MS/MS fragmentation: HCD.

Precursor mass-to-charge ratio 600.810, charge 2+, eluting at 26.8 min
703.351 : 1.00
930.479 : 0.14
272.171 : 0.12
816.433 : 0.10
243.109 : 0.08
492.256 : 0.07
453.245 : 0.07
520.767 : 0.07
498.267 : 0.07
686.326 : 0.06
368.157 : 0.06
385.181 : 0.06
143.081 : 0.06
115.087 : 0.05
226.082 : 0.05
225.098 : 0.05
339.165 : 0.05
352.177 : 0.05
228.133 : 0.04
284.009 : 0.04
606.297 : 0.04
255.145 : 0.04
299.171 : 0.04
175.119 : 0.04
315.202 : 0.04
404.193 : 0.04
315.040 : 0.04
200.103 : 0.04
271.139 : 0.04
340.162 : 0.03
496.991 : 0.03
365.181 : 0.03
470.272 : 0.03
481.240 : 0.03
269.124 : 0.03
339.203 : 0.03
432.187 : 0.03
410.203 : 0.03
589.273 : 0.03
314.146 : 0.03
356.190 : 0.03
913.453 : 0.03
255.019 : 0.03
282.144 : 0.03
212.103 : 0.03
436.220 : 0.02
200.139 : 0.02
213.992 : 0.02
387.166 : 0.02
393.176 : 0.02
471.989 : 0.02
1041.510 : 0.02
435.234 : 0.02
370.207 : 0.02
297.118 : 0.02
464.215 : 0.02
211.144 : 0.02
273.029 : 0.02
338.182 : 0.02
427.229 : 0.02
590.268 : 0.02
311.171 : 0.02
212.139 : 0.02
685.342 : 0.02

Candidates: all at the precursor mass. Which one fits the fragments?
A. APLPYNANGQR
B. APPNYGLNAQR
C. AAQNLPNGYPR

Selected: C, AAQNLPNGYPR. Totals of matched b and y ions: 1 for A, 1 for B and 13 for C.

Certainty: very high
Labelled peaks: 703.351 (y6); 930.479 (y8); 272.171 (y2); 816.433 (y7); 243.109 (int QN); 492.256 (y4); 453.245 (int QNLP); 498.267 (b5); 686.326 (y6-17); 368.157 (b4-17); 385.181 (b4); 143.081 (b2); 115.087 (a2); 352.177 (y6^2+); 228.133 (int NL); 606.297 (y5); 255.145 (y2-17); 175.119 (y1); 200.103 (int AQ); 271.139 (b3); 470.272 (a5); 481.240 (b5-17); 269.124 (int PNG); 432.187 (int PNGY); 589.273 (y5-17); 314.146 (int AQN); 356.190 (int QNL); 913.453 (y8-17); 212.103 (int PN); 200.139 (int NL-28); 1041.510 (y9-17); 435.234 (y3); 211.144 (int LP); 427.229 (int AQNL)